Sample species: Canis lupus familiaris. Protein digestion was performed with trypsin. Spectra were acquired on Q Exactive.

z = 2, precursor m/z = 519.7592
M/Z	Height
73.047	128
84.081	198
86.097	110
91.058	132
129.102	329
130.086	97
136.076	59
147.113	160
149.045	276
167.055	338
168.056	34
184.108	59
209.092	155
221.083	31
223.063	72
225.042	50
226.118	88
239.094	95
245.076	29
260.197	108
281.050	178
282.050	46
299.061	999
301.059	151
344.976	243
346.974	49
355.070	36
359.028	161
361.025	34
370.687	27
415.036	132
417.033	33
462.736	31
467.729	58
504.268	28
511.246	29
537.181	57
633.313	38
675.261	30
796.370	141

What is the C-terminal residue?
Lysine (K)

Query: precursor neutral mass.
A neutral mass of 1037.504 Da follows from (m/z − 1.00728) × 2.

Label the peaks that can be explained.
147.11 y_1, 260.20 y_2, 504.27 y_4, 633.31 y_5, 796.37 y_6, 462.74 y_7^2, 129.10 y_1-H2O, 130.09 y_1-NH3, 226.12 b_2-NH3, 511.25 prec-NH3^2, 84.08 imm K-NH3, 86.10 imm L/I, 136.08 imm Y

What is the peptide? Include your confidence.
NKYEDEIK
Estimated confidence: 99%

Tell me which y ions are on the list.
y1, y2, y4, y5, y6 and y7.

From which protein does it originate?
Keratin, type II cytoskeletal 8 (KRT8, A0A8C0TLW9), residues 185 to 192; it is shared, with other genes numbering 1.

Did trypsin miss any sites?
The count is 1, after K2.

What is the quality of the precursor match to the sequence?
Referenced to the computed m/z of 519.7587, the error is +0.9 ppm.